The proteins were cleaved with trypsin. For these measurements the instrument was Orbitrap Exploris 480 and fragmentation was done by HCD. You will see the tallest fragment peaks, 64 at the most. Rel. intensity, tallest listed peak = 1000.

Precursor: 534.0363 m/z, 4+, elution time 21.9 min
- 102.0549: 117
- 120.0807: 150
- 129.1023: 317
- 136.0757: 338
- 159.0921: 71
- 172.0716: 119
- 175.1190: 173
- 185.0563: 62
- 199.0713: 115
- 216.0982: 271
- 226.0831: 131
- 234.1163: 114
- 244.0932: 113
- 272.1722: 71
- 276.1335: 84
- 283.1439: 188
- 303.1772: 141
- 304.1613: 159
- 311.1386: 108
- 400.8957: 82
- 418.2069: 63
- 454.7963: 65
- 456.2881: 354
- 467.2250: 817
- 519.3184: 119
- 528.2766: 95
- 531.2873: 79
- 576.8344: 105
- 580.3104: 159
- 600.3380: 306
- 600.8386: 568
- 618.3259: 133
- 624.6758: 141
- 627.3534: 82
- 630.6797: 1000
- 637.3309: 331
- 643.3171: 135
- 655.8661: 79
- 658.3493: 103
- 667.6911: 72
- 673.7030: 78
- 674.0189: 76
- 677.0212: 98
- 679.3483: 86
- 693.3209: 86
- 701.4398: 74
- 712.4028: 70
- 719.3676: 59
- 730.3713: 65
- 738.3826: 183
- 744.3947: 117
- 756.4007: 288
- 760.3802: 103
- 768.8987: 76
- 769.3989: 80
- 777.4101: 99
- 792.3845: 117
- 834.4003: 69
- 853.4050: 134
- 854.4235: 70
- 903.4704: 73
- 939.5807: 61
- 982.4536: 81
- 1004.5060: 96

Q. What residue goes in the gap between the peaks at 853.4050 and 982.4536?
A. The gap is 129.0486, which matches glutamate (E), residue mass 129.0426.

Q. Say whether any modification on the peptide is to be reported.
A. None to report.

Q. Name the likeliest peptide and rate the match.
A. NEPVRLKKWEDTGLYER [99%]

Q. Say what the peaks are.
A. 175.12 [y1] | 304.16 [y2] | 467.23 [y3] | 234.12 [y3²⁺] | 580.31 [y4] | 637.33 [y5] | 738.38 [y6] | 853.41 [y7] | 982.45 [y8] | 769.40 [y12²⁺] | 630.68 [y15³⁺] | 244.09 [b2] | 777.41 [b13²⁺] | 226.08 [b2-H2O] | 768.90 [b13-NH3²⁺] | 216.10 [a2] | 102.05 [imm. E] | 136.08 [imm. Y] | 159.09 [imm. W]

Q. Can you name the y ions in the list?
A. y1, y2, y3, y4, y5, y6, y7, y8, y12 and y15.

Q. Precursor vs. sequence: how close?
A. The expected m/z is 534.0326, making the error +6.9 ppm.